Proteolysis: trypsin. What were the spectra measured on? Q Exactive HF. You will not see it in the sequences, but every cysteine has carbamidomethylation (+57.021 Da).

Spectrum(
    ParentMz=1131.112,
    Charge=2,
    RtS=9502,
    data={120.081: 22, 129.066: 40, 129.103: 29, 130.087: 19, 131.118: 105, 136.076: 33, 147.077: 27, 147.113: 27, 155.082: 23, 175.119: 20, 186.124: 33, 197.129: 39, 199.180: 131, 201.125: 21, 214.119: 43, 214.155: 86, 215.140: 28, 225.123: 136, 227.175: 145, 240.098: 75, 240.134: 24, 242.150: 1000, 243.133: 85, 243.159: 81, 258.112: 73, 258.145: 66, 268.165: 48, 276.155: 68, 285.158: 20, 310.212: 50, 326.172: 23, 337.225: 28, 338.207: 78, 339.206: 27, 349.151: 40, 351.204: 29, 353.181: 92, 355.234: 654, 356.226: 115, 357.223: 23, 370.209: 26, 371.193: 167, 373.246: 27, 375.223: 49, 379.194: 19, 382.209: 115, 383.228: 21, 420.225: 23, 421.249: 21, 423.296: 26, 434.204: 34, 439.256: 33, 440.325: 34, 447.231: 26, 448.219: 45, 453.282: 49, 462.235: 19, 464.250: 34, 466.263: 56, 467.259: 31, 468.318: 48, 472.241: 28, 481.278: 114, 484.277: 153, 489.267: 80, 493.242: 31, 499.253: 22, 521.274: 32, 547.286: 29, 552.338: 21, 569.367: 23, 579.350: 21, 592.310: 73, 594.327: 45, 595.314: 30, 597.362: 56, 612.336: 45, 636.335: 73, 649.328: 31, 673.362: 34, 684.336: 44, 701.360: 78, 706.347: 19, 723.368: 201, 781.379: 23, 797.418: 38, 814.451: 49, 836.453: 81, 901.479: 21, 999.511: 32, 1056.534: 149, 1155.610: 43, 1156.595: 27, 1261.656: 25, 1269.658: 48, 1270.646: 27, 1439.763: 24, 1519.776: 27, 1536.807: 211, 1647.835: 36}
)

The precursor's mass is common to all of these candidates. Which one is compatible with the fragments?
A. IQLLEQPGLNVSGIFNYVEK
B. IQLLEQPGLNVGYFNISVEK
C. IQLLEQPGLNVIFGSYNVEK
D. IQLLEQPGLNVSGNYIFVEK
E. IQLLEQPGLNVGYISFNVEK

Answer: E
The b and y ions that match come to 12 for A, 14 for B, 13 for C, 12 for D and 17 for E.

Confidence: 99%
What each peak is: 147.11 [y(1)], 276.16 [y(2)], 375.22 [y(3)], 489.27 [y(4)], 636.34 [y(5)], 723.37 [y(6)], 836.45 [y(7)], 999.51 [y(8)], 1056.53 [y(9)], 1155.61 [y(10)], 1269.66 [y(11)], 1439.76 [y(13)], 1536.81 [y(14)], 242.15 [b(2)], 355.23 [b(3)], 468.32 [b(4)], 597.36 [b(5)], 129.10 [y(1)-H2O], 130.09 [y(1)-NH3], 258.15 [y(2)-H2O], 472.24 [y(4)-NH3], 706.35 [y(6)-NH3], 1519.78 [y(14)-NH3], 1647.84 [y(15)-NH3], 225.12 [b(2)-NH3], 337.23 [b(3)-H2O], 338.21 [b(3)-NH3], 579.35 [b(5)-H2O], 214.16 [a(2)], 440.33 [a(4)], 569.37 [a(5)], 155.08 [int PG], 186.12 [int NV-CO], 199.18 [int LL-CO], 201.13 [int IS], 214.12 [int NV], 215.14 [int LE-CO], 227.18 [int LL], 243.13 [int LE], 268.17 [int PGL], 285.16 [int GLN], 349.15 [int SFN], 353.18 [int LEQ-H2O], 371.19 [int LEQ], 382.21 [int PGLN], 434.20 [int NVGY], 448.22 [int SFNV], 462.24 [int ISFN], 481.28 [int PGLNV], 484.28 [int QLLE], 120.08 [immonium F], 136.08 [immonium Y]